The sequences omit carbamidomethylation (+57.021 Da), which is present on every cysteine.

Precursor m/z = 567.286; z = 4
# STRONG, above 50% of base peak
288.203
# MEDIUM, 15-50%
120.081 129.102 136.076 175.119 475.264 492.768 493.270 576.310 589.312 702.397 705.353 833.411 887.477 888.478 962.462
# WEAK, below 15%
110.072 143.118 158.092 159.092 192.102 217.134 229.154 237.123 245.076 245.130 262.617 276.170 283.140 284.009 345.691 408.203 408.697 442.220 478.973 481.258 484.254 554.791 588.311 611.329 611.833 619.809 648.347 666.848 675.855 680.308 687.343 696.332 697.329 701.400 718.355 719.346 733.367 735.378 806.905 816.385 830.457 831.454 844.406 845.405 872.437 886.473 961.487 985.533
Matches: {"HKM(+15.99)LQFDELFKQETGKDR": 0.99}
Matched intensity: 30%
Bond coverage: 11 of 17
Protein: Alpha-N-acetylgalactosaminide alpha-2,6-sialyltransferase 5 (ST6GALNAC5, Q9BVH7)
Position in protein: 207-224
Taxon: Homo sapiens
Peak annotations:
110.072  imm(H)
120.081  imm(F)
158.092  y1-NH3
159.092  y4^3
175.119  y1
408.203  y7-H2O^2
408.697  y7-NH3^2
475.264  y4
481.258  y8^2
554.791  y9^2
576.310  y5
611.329  y10^2
611.833  y10^2 M+1
666.848  y11-H2O^2
675.855  y11^2
687.343  y6-H2O
705.353  y6
733.367  y12^2
806.905  y13^2
816.385  y7-NH3
833.411  y7

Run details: Organism of origin: Homo sapiens. Digestion protease: trypsin. The spectra were recorded with HCD fragmentation.